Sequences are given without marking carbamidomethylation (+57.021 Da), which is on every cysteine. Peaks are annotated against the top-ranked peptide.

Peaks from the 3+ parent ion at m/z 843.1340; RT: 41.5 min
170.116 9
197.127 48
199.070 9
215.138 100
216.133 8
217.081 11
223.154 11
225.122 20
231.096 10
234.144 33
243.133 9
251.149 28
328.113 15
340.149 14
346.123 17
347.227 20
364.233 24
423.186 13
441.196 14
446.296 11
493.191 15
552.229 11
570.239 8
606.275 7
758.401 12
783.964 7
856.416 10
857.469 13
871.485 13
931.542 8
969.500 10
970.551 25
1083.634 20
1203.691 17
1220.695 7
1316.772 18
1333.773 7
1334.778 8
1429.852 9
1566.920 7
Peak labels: 215.138 (a2) | 234.144 (y2) | 251.149 (int LH) | 364.233 (int ILH) | 225.122 (b2-H2O) | 347.227 (y3) | 1316.772 (y12) | 1203.691 (y11) | 346.123 (int DTE) | 328.113 (int DTE-H2O) | 493.191 (int DTEF) | 441.196 (b4-H2O) | 340.149 (b3-H2O) | 446.296 (y4) | 217.081 (int DT) | 223.154 (int LH-CO) | 231.096 (int TE) | 243.133 (b2) | 1429.852 (y13) | 199.070 (int DT-H2O) | 570.239 (b5-H2O) | 216.133 (y2-H2O) | 931.542 (y8) | 1566.920 (y14) | 783.964 (y14 2+)
Candidate: EIDTEFILHLLSGKDKEIVISK, high
Elemental formula: C115H191N27O36
Error: -5.7 ppm
Share of listed intensity explained: 67%
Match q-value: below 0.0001
From protein: 5-formyltetrahydrofolate cyclo-ligase (Fjoh_0724, A5FM16)
Location: 57-78
Organism: Flavobacterium johnsoniae
Observed mass: 2526.380 Da

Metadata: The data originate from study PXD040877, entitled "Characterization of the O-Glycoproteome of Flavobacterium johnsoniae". The sample under study is from Flavobacterium johnsoniae UW101. Conditions of this sample: strain: UW101; material: soluble fraction; extract: SDS-PAGE gel bands, trypsin digest. enzyme=trypsin. The instrument in this experiment was Orbitrap Fusion Lumos.